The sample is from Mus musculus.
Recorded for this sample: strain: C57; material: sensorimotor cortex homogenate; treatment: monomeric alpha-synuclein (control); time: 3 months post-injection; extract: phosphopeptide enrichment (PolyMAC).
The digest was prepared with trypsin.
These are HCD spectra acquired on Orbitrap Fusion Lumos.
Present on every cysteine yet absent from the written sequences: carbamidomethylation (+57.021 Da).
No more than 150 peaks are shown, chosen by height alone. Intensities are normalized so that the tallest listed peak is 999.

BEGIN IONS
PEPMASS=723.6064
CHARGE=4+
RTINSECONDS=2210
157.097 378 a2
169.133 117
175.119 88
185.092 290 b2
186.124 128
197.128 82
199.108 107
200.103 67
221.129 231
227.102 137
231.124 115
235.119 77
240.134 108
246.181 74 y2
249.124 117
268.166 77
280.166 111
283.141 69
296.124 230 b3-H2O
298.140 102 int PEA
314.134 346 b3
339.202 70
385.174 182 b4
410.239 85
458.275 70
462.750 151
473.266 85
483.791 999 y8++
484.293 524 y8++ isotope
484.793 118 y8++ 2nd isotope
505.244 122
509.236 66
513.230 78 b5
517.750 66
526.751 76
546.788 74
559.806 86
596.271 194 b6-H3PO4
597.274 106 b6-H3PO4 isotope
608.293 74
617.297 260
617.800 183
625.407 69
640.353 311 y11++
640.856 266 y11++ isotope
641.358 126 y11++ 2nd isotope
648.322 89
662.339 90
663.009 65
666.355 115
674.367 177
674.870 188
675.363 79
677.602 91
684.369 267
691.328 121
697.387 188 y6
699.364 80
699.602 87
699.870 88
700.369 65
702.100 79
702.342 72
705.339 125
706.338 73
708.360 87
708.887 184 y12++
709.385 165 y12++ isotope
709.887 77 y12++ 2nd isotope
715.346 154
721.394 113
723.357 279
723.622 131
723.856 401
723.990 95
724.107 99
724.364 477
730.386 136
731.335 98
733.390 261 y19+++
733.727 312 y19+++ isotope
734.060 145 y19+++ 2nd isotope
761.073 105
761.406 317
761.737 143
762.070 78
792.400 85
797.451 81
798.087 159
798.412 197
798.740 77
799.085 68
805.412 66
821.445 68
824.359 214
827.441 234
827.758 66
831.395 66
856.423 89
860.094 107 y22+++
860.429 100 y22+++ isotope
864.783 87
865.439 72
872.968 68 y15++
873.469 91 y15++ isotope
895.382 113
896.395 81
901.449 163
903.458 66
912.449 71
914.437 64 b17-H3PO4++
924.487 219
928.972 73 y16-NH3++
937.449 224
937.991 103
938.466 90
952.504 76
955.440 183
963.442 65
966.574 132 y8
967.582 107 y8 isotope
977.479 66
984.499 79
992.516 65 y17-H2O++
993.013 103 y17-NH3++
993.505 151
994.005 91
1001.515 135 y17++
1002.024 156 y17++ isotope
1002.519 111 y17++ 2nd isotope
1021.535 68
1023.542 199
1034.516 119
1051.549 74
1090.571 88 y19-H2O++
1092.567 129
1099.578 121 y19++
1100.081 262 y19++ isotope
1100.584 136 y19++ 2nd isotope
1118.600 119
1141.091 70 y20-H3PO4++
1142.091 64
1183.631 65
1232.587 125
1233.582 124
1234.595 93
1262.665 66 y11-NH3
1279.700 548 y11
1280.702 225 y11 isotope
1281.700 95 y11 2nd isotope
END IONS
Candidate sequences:
1. SPEAQT[Phospho]PVQEEAKHPTDIRPPEQVK (99%)
Monoisotopic mass: 2890.3862 Da; Precursor mass error: +3.6 ppm; Explained intensity: 41%; Backbone bonds with an ion: 12 of 24; From protein: Neurofilament heavy polypeptide (Nefh, P19246); Protein positions: 834-858; Protein's organism: Mus musculus; Observed mass: 2890.396 Da; Stretches of unproven order: S1-P2, P7-V8, Q9-E10, E11-K13, P15-D17, I18-R19, P20-Q23, V24-K25